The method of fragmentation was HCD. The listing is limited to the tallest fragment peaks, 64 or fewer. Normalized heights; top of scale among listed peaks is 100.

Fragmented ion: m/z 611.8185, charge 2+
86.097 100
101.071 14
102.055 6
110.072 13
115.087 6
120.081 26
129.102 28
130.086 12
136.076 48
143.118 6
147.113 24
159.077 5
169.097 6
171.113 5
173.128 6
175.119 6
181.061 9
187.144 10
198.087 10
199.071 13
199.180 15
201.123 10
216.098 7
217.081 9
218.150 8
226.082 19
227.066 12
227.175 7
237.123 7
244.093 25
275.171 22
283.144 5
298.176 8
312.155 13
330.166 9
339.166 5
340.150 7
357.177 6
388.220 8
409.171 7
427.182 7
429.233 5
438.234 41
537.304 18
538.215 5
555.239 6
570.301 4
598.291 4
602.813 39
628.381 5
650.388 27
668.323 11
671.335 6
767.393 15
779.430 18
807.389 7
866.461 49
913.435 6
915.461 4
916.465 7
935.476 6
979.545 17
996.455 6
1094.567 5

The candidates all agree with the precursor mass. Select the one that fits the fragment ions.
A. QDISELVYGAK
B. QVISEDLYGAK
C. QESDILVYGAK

Candidate A, QDISELVYGAK.

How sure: high, 99%
Matched peaks:
- immonium L/I, 86.097
- y(8), 866.461
- immonium Y, 136.076
- y(4), 438.234
- parent-H2O^2, 602.813
- y(1)-H2O, 129.102
- y(6), 650.388
- b(2), 244.093
- y(1), 147.113
- y(3), 275.171
- b(2)-H2O, 226.082
- y(5), 537.304
- y(7), 779.430
- y(9), 979.545
- b(7)-H2O, 767.393
- a(1), 101.071
- int ISE-H2O, 312.155
- int SE-H2O, 199.071
- y(1)-NH3, 130.086
- b(2)-NH3, 227.066
- b(6)-H2O, 668.323
- y(2)-NH3, 201.123
- int ISE, 330.166
- int SE, 217.081
- y(2), 218.150
- a(2), 216.098
- b(4)-NH3, 427.182
- b(3)-NH3, 340.150
- b(5)-H2O, 555.239
- b(3), 357.177
- immonium E, 102.055
- b(3)-H2O, 339.166
- y(10), 1094.567
- int SELV, 429.233